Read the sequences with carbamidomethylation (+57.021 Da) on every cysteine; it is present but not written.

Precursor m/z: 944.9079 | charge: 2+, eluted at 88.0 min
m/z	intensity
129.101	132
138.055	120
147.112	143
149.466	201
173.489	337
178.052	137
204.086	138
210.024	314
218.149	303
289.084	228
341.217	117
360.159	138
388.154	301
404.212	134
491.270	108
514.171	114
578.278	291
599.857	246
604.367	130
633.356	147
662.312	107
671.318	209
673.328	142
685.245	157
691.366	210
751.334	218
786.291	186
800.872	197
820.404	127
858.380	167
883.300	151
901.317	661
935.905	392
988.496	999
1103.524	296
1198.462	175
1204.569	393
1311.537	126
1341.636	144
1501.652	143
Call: [Acetyl]-MDVCHTDPAELSSGEAK, probability 99%
Modifications: acetylation on the N-terminus; Formula: C76H121N21O31S2; Theoretical neutral mass: 1887.7979 Da; Mass error: +1.8 ppm; Share of listed intensity explained: 76%; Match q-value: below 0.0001; Residues whose order the peaks leave open: P8-A9, G14-E15
Annotated peaks: 129.10 y1-18; 147.11 y1; 218.15 y2; 289.08 b2; 360.16 a3; 388.15 b3; 404.21 y4; 514.17 internal-CHTD; 578.28 y6; 662.31 y13-18^2+; 671.32 y13^2+; 685.25 b5; 691.37 y7; 751.33 y14^2+; 786.29 b6; 800.87 y15^2+; 820.40 y8; 858.38 y16^2+; 883.30 b7-18; 901.32 b7; 935.91 p-18^2+; 988.50 y10; 1103.52 y11; 1198.46 b10; 1204.57 y12; 1311.54 b11; 1341.64 y13; 1501.65 y14

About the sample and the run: Material from Mus musculus was analysed. Cells lysed in 4% sodium deoxycholate, reduced with DTT, alkylated with iodoacetamide, trypsin digested overnight, SDC removed by TFA precipitation, desalted on Oasis HLB µElution plate; LC-MS/MS on Orbitrap Fusion Lumos. Digestion: trypsin. Instrument: Orbitrap Fusion Lumos (fragmentation by HCD).